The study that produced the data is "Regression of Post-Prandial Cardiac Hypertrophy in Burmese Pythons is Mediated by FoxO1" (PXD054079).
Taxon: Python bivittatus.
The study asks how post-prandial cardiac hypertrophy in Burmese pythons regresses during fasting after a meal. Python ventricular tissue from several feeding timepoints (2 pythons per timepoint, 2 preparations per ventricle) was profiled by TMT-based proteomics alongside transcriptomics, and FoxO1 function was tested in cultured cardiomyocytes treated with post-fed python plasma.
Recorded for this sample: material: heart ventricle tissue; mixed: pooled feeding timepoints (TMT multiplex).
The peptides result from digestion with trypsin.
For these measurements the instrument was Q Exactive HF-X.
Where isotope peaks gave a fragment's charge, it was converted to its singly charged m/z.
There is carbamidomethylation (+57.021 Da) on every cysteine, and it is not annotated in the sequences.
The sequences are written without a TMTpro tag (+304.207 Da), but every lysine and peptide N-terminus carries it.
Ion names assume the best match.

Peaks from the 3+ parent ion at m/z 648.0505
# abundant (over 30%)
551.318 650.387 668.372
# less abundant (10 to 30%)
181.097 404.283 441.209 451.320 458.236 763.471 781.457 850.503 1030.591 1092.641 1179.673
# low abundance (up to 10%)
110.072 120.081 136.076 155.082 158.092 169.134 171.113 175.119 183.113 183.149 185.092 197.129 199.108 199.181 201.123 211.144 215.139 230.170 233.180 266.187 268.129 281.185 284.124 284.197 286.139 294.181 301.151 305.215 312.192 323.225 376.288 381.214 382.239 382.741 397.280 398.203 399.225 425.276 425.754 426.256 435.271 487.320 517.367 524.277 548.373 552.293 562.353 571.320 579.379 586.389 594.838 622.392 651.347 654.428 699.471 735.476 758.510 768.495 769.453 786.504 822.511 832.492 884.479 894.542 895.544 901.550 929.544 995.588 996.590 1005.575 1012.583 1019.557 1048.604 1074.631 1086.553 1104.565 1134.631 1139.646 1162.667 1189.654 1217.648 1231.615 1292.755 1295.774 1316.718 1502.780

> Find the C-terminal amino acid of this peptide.
R = arginine.

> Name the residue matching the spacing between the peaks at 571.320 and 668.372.
The residue matching the gap of 97.052 is proline (P), residue mass 97.053.

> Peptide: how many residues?
Number of residues: 15.

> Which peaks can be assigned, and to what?
155.082 (PG internal); 158.092 (y1-NH3+); 171.113 (PT-CO internal); 175.119 (y1+); 181.097 (y3++); 183.113 (LS-H2O internal); 183.149 (LP-CO internal); 185.092 (SP internal); 197.129 (TL-H2O internal); 199.108 (PT internal); 201.123 (LS internal); 211.144 (LP internal); 215.139 (TL internal); 268.129 (SPT-H2O internal); 284.124 (PGE internal); 286.139 (SPT internal); 294.181 (PTL-H2O internal); 305.215 (tag ion); 312.192 (PTL internal); 376.288 (a1+); 399.225 (LSPT internal); 404.283 (b1+); 425.276 (PTLL internal); 441.209 (y4-NH3+); 458.236 (y4+); 487.320 (b2-CH4SO+); 551.318 (b2+); 571.320 (y5+); 586.389 (b3-CH4SO+); 622.392 (a3+); 650.387 (b3+); 651.347 (y6-NH3+); 668.372 (y6+); 699.471 (b4-CH4SO+); 735.476 (a4+); 763.471 (b4+); 781.457 (y7+); 786.504 (b5-CH4SO+); 822.511 (a5+); 832.492 (b5-H2O+); 850.503 (b5+); 894.542 (y8+); 929.544 (b6-H2O+); 995.588 (y9+); 1030.591 (b7-H2O+); 1048.604 (b7+); 1074.631 (y10-H2O+); 1092.641 (y10+); 1179.673 (y11+); 1292.755 (y12+)

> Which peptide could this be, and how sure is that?
1. VM[Oxidation]VLSPTLLPLPGER, 0.99